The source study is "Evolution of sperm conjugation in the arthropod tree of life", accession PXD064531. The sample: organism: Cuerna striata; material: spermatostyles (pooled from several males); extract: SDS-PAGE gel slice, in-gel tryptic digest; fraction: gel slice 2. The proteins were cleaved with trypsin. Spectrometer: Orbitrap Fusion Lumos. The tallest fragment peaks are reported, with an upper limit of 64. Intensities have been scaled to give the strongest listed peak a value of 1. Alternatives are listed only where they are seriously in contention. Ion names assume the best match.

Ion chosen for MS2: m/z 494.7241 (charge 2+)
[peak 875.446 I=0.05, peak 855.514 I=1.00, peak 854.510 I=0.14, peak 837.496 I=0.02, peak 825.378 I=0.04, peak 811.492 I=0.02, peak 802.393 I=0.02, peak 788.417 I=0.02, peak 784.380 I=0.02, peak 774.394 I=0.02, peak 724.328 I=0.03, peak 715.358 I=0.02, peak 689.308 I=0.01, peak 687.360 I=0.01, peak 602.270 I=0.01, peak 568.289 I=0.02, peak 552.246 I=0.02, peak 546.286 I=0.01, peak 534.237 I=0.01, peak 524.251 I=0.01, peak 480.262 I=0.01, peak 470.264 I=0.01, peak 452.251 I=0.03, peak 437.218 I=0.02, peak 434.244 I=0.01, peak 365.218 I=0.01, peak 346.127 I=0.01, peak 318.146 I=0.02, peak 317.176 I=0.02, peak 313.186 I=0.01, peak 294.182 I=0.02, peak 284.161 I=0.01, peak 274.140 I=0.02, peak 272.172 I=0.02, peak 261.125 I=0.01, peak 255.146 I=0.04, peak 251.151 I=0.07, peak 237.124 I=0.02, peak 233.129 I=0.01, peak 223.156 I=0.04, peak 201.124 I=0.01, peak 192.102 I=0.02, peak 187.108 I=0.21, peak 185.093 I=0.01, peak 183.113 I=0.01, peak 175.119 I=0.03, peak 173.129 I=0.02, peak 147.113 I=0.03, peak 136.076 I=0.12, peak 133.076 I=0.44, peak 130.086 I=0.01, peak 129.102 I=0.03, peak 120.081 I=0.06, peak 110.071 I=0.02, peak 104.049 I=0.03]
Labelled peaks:
120.081 F immonium
129.102 y1-H2O+
130.086 y1-NH3+
136.076 Y immonium
147.113 y1+
237.124 a2+
294.182 y2+
480.262 y3+
724.328 y5+
825.378 y6+
Peptide: YTEDWFK
Confidence: probable
Modified residues: none
Molecular formula: C48H61N9O14
Error: -0.2 ppm
Matched intensity: 13%
Bonds covered: 5 of 6
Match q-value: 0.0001
Observed mass: 987.434 Da
Order not shown by the fragments: E3-D4